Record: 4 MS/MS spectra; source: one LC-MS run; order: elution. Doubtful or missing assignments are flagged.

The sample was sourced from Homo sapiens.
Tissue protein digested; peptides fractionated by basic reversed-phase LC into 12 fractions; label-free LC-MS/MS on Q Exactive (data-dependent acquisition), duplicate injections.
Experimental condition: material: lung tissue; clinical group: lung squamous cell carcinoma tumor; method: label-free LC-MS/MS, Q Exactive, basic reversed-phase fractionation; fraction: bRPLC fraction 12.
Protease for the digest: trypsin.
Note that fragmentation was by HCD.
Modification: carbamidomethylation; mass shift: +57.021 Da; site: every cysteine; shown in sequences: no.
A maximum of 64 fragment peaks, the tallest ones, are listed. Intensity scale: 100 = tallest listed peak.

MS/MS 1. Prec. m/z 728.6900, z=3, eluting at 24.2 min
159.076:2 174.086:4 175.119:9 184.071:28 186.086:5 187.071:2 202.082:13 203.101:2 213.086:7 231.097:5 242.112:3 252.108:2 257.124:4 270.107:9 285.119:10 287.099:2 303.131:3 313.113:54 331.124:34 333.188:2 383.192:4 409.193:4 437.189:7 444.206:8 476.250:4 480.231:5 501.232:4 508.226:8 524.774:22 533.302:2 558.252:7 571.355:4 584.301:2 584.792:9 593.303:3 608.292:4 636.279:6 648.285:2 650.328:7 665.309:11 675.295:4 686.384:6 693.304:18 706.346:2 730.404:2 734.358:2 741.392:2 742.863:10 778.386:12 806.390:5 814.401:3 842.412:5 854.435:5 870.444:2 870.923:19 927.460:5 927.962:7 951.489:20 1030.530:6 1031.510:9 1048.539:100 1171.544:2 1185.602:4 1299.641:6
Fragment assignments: 175.119 y(1); 333.188 y(3); 533.302 y(5); 854.435 y(8); 951.489 y(9); 476.250 y(9)++; 1048.539 y(10); 524.774 y(10)++; 1185.602 y(11); 593.303 y(11)++; 1299.641 y(13); 650.328 y(13)++; 742.863 y(15)++; 778.386 y(16)++; 842.412 y(18)++; 870.923 y(19)++; 927.460 y(20)++; 202.082 b(2); 331.124 b(3); 444.206 b(4); 501.232 b(5); 558.252 b(6); 1030.530 y(10)-H2O; 1031.510 y(10)-NH3; 584.301 y(11)-H2O++; 584.792 y(11)-NH3++; 734.358 y(15)-NH3++; 184.071 b(2)-H2O; 313.113 b(3)-H2O; 174.086 a(2); 303.131 a(3); 159.076 int(AS); 186.086 int(GQ); 203.101 int(TE-CO); 213.086 int(TE-H2O); 231.097 int(TE); 252.108 int(GGH); 257.124 int(AGQ); 927.962 y(20)++ 13C
What it could be: {"(carb)-GTELGGAAGQGGHPPGYTSLASR": 0.90}
Cleavages seen: 15 of 22

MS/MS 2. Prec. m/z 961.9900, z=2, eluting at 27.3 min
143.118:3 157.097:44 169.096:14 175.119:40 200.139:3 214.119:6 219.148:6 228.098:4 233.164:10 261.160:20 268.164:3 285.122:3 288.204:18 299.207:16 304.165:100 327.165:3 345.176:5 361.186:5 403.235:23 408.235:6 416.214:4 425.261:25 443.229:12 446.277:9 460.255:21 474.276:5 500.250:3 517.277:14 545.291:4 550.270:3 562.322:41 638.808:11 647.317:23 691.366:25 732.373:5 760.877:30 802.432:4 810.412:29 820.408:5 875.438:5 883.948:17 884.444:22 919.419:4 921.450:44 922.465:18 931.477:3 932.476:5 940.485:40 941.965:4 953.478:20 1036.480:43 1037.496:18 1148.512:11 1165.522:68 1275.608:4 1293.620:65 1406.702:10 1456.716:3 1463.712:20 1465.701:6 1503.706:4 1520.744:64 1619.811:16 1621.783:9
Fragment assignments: 175.119 y(1); 288.204 y(2); 425.261 y(3); 562.322 y(4); 691.366 y(5); 820.408 y(6); 921.450 y(7); 1036.480 y(8); 1165.522 y(9); 1293.620 y(10); 647.317 y(10)++; 1406.702 y(11); 1463.712 y(12); 732.373 y(12)++; 1520.744 y(13); 760.877 y(13)++; 1619.811 y(14); 810.412 y(14)++; 883.948 y(15)++; 157.097 b(1); 304.165 b(2); 403.235 b(3); 460.255 b(4); 517.277 b(5); 408.235 y(3)-NH3; 545.291 y(4)-NH3; 1275.608 y(10)-H2O; 638.808 y(10)-NH3++; 1503.706 y(13)-NH3; 875.438 y(15)-NH3++; 953.478 precursor-NH3++; 214.119 int(VGG); 299.207 int(GIK); 361.186 int(FVGG); 884.444 y(15)++ 13C
What it could be: {"(carb)-LFVGGIKEDTEEHHLR": 0.70, "(carb)-IFVGGIKEDTEEHHLR": 0.30}
I/L variants: identical fragment masses.

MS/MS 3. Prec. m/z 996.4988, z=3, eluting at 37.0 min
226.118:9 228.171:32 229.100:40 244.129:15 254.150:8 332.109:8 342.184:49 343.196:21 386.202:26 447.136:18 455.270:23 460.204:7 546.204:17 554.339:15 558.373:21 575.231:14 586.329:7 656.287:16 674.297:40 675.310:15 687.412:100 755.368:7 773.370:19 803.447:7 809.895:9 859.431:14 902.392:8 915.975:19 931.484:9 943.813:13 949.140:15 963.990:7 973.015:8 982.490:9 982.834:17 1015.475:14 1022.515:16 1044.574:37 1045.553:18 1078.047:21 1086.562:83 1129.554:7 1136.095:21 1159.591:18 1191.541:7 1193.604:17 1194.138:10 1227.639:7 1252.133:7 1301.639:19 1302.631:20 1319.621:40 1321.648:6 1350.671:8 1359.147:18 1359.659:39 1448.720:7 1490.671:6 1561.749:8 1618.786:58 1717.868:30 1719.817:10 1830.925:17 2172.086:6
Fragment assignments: 558.373 y(5); 687.412 y(6); 931.484 y(8); 1044.574 y(9); 1159.591 y(10); 1319.621 y(11); 1561.749 y(13); 1618.786 y(14); 809.895 y(14)++; 1717.868 y(15); 859.431 y(15)++; 1830.925 y(16); 915.975 y(16)++; 2172.086 y(19); 1086.562 y(19)++; 1136.095 y(20)++; 1193.604 y(21)++; 1301.639 y(23)++; 1359.147 y(24)++; 949.140 y(25)+++; 386.202 b(3); 244.129 b(4)++; 963.990 y(17)-NH3++; 1078.047 y(19)-NH3++; 254.150 b(2)-NH3; 229.100 int(PM); 332.109 int(DTD); 342.184 int(PMI); 447.136 int(DTDD); 455.270 int(PMIL); 460.204 int(KDTD); 554.339 int(PMILV); 1359.659 y(24)++ 13C
What it could be: {"(carb)-VKDTDDVPMILVGNKCDLEDERVVGK": 0.98}
Cleavages seen: 17 of 25

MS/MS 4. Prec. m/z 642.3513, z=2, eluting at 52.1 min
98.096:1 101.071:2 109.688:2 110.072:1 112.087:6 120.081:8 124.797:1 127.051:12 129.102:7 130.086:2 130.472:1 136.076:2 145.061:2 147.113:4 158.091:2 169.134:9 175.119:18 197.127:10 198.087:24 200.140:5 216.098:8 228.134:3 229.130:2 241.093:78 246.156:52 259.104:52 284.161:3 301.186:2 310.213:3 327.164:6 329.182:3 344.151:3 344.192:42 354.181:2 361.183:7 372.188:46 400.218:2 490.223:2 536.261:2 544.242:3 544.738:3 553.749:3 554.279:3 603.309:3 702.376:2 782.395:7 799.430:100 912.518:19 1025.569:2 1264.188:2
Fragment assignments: 175.119 y(1); 246.156 y(2); 361.183 y(3); 490.223 y(4); 603.309 y(5); 702.376 y(6); 799.430 y(7); 400.218 y(7)++; 912.518 y(8); 145.061 b(1); 259.104 b(2); 372.188 b(3); 158.091 y(1)-NH3; 229.130 y(2)-NH3; 241.093 b(2)-H2O; 354.181 b(3)-H2O; 344.192 a(3); 169.134 int(PV-CO); 197.127 int(PV); 200.140 int(NI-CO); 228.134 int(NI); 310.213 int(IPV); 554.279 int(PVIED); 112.087 R-NH3 immonium
What it could be: {"(carb)-TNIIPVIEDAR": 0.95}
Cleavages seen: 10 of 10